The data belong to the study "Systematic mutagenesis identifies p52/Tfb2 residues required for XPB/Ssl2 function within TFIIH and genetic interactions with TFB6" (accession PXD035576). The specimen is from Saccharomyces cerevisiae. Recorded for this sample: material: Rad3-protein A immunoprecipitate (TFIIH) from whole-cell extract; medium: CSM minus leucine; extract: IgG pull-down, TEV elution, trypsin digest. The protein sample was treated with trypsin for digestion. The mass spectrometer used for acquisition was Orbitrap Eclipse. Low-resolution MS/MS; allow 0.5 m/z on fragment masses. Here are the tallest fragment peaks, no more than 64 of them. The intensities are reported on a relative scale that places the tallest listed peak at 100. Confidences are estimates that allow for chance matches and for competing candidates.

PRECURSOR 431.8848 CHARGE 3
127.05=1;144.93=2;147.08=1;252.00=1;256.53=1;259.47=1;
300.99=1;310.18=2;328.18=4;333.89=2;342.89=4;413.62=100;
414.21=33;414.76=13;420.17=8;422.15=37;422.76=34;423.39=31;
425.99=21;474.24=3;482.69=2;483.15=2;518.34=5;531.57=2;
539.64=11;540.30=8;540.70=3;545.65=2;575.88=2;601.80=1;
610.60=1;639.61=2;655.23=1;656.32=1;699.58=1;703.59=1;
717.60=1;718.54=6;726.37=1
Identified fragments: 518.34 [y4], 328.18 [y5++ +H], 414.21 [y7++ +TA], 483.15 [y8++ +H], 539.64 [y9++ +N], 425.99 [p-H2O+++]
Top hit: SKNHTAHNQTR [confident, 99%]
Mods: none; Calculated monoisotopic mass: 1292.6334 Da; Precursor mass error: -0.6 ppm; Matched intensity: 22%; Bond coverage: 5 of 10; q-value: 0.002; Taxon: Saccharomyces cerevisiae; Observed mass: 1292.633 Da